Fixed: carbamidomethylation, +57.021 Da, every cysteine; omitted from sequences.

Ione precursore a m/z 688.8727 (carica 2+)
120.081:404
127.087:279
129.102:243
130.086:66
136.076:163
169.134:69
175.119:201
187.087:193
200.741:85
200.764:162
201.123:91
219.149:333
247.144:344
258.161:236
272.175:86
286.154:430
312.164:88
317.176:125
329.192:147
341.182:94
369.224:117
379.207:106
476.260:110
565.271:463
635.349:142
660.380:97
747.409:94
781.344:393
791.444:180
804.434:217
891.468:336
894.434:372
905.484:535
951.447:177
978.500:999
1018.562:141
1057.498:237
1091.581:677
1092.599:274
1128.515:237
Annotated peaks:
175.12,y_1+
329.19,y_3+
476.26,y_4+
660.38,y_6+
747.41,y_7+
804.43,y_8+
891.47,y_9+
978.50,y_10+
1091.58,y_11+
286.15,b_2+
312.16,y_3-NH3+
258.16,a_2+
201.12,int. IS
120.08,imm F
Possible peptides:
- VWISSGSAIFPGR (confidence 0.99)
Calculated monoisotopic mass: 1375.7248 Da | Intensity explained: 42% | Backbone bonds with an ion: 9 of 12 | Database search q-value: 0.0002 | Neutral mass: 1375.731 Da | Stretches of unproven order: V1-W2, A8-I9, P11-G12
Looks chimeric with: VFAYLTDGEGFR/2 at m/z 687.84, with b_2+ 247.14, y_3+ 379.21, y_5+ 565.27, y_7+ 781.34, y_8+ 894.43, y_9+ 1057.50

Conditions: Source organism: Apis mellifera. Cleavage enzyme: trypsin. Mass spectrometer: Q Exactive.